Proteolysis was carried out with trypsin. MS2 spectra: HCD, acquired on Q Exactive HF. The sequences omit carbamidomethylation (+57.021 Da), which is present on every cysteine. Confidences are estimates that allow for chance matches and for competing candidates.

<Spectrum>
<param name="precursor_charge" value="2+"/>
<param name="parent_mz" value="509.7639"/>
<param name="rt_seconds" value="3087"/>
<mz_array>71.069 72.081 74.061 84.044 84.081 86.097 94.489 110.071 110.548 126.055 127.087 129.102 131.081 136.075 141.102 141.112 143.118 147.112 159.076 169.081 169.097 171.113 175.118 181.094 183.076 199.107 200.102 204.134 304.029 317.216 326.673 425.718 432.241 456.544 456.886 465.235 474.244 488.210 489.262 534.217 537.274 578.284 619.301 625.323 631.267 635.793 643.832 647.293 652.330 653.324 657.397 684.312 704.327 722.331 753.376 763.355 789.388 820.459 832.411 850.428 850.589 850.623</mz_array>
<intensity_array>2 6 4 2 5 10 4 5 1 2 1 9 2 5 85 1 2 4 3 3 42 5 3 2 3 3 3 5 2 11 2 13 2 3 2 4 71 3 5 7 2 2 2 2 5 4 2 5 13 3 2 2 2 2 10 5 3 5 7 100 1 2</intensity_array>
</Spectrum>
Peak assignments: 74.061 immonium T | 84.081 immonium K-NH3 | 86.097 immonium L/I | 129.102 y(1)-H2O | 136.075 immonium Y | 141.102 a(2) | 143.118 internal LG-CO | 147.112 y(1) | 169.097 b(2) | 171.113 internal LG | 199.107 internal PT | 204.134 y(2) | 317.216 y(3) | 425.718 y(8)++ | 432.241 y(4) | 465.235 y(9)-H2O++ | 474.244 y(9)++ | 489.262 y(5) | 534.217 internal PTYGD | 631.267 internal PPTYGD | 652.330 y(6) | 753.376 y(7) | 832.411 y(8)-H2O | 850.428 y(8)
Putative IDs:
1. APPTYGDLGK | 0.99
Modified residues: none | Precursor mass error: +0.1 ppm | Explained intensity: 81% | Residues the ladder does not order: none